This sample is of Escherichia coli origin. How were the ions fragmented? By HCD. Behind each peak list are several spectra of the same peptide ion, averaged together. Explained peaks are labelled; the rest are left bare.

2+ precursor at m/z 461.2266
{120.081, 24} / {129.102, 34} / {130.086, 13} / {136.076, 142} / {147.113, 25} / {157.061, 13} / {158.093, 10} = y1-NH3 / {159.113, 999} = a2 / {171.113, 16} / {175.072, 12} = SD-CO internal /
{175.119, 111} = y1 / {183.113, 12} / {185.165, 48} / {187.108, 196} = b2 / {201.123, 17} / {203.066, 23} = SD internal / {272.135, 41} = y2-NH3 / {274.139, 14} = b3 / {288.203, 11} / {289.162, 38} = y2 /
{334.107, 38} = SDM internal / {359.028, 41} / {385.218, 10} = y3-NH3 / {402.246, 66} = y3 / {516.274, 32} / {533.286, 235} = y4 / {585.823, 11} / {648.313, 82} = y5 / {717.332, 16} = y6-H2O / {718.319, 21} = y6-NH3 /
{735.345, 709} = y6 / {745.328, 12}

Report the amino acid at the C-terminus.
Arginine, R.

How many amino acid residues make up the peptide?
8 amino acid residues.

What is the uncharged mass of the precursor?
920.439 Da. Working: subtract the proton mass 1.00728 from the m/z, then multiply by 2.

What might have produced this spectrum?
SVSDMINR, 0.99